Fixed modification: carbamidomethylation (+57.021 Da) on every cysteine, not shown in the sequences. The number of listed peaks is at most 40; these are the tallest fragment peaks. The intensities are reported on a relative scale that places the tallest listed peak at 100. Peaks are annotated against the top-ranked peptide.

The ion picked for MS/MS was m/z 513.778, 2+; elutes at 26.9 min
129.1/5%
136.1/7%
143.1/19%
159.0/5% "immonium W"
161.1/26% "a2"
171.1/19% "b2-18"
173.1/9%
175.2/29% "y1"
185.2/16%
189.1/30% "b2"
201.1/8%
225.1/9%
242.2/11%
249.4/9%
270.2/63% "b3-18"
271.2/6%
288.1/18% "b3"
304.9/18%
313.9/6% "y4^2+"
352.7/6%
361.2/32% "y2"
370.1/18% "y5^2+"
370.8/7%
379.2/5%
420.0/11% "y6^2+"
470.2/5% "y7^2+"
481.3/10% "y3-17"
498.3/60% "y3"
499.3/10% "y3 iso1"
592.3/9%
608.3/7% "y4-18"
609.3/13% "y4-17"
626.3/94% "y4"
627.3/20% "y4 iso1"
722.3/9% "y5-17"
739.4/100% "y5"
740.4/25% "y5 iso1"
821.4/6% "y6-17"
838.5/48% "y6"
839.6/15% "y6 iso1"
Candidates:
1. STVIQHWR | 0.99
Molecular formula: C46H71N15O12; Monoisotopic mass: 1025.5407 Da; Matched intensity: 83%; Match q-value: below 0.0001; Protein match: methylmalonate-semialdehyde dehydrogenase (CoA acylating) (MSMEI_2387, I7FBH2); Taxon: Mycolicibacterium smegmatis; Observed mass: 1025.541 Da; Residues whose order the peaks leave open: none

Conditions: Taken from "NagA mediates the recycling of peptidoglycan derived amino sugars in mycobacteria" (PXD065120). The sample analysed here came from Mycolicibacterium smegmatis. Sample details: material: whole cells; medium: Middlebrook 7H9; time: mid-exponential phase (OD600 0.8); genotype: nagA deletion mutant. The proteins underwent trypsin digestion. Recorded on Orbitrap Fusion. Fragments were measured at unit resolution, so match them within 0.5 m/z.